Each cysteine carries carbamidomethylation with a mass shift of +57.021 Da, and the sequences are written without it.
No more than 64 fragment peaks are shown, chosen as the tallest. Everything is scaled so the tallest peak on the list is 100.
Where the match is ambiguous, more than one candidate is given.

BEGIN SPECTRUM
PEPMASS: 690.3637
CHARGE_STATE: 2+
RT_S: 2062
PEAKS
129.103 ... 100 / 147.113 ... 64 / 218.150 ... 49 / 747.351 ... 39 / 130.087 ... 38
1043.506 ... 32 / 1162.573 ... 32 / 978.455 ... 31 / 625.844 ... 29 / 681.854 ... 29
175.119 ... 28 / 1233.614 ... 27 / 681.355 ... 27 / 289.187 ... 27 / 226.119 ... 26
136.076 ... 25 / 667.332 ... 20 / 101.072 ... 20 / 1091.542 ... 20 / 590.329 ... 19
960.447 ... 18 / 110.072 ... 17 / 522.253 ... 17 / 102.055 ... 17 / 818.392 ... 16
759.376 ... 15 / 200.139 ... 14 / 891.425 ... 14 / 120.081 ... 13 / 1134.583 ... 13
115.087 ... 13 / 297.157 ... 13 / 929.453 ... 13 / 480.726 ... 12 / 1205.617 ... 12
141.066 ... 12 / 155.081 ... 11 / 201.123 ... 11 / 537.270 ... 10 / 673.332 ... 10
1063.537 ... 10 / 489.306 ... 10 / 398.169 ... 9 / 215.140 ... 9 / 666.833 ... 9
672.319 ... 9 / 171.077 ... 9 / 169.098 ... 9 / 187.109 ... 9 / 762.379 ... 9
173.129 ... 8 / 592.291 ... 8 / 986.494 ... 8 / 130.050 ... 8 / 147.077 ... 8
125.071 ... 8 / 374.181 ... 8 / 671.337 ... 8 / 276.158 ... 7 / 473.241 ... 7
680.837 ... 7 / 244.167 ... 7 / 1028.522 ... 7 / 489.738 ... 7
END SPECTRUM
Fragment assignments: [(147.113, "y1+"), (218.150, "y2+"), (289.187, "y3+"), (489.306, "y5+"), (625.844, "y11++"), (762.379, "b6+"), (891.425, "b7+"), (978.455, "b8+"), (489.738, "b8++"), (1091.542, "b9+"), (1162.573, "b10+"), (1233.614, "b11+"), (129.103, "y1-H2O+"), (130.087, "y1-NH3+"), (200.139, "y2-H2O+"), (201.123, "y2-NH3+"), (960.447, "b8-H2O+"), (480.726, "b8-H2O++"), (537.270, "b9-H2O++"), (102.055, "a1+"), (215.140, "a2+"), (1063.537, "a9+"), (1134.583, "a10+"), (1205.617, "a11+"), (681.355, "parent-H2O++"), (681.854, "parent-NH3++"), (136.076, "imm(Y)")]
Putative IDs:
1. EIRAQ[Deamidated]YESLAAK	90%
Modified residues: deamidation on Q5
Elemental formula: C60H98N16O21
Calculated monoisotopic mass: 1378.7092 Da
Precursor mass error: +2.6 ppm
Intensity explained: 58%
Cleavages seen: 7 of 11
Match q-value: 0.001
Precursor neutral mass: 1378.713 Da

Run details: Species listed for the study: Homo sapiens and Mus musculus. Recorded for this sample: strain: hiPSC-derived induced neurons; material: induced neurons; time: 3 weeks; extract: postsynaptic density fraction. The proteins were cleaved with trypsin. Acquired on Q Exactive with HCD.